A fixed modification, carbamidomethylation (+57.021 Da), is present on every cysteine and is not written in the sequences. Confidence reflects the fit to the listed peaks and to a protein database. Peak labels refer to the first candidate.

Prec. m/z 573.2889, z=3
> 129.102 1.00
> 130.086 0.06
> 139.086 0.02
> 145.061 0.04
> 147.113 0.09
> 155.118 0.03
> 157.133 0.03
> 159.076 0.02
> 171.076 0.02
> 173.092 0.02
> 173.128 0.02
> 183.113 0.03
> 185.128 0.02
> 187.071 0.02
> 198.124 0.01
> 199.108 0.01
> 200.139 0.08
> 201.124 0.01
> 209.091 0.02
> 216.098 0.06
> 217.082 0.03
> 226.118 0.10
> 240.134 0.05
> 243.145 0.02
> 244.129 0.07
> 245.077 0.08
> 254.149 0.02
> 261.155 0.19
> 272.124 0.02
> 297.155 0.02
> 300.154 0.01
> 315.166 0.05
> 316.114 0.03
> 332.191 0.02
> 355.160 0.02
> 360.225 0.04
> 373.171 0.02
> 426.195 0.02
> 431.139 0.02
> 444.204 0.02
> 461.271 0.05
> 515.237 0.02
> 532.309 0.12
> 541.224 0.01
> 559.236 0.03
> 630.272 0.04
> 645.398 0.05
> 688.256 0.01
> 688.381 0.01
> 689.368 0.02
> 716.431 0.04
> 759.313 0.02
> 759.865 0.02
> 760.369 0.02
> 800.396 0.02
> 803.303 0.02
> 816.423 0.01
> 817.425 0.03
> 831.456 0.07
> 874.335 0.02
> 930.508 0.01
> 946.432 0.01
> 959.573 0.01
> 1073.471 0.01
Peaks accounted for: 147.113 y1 +K | 261.155 y2 +N | 360.225 y3 +V | 461.271 y4 +T | 532.309 y5 +A | 645.398 y6 +I | 716.431 y7 +A | 831.456 y8 +D | 759.865 y14(2+) | 200.139 b2 +AK | 315.166 b3 +D | 444.204 b4 +E | 630.272 b6 +AD | 759.313 b7 +E | 1073.471 b10 +KDA | 129.102 y1-H2O | 130.086 y1-NH3 | 243.145 y2-H2O | 244.129 y2-NH3 | 183.113 b2-NH3 | 297.155 b3-H2O | 426.195 b4-H2O | 300.154 int DAI | 316.114 int DEA | 355.160 int KDE-H2O | 373.171 int KDE | 431.139 int DEAD | 760.369 y14(2+) iso1
Interpretation: AKDEADEKDAIATVNK (firm, 99%)
PTMs: none
Calculated mass: 1716.8530 Da
Precursor error: -4.7 ppm
Intensity explained: 72%
Taxon: Escherichia coli

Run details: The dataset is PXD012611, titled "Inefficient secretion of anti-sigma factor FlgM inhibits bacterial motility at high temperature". This one is from Escherichia coli. Sample conditions: run type: fraction series; material: cells; pool: peptides of all growth temperatures (37°C and 42°C); extract: high pH reversed-phase peptide fraction. Proteolytic enzyme: trypsin. The data come from Q Exactive.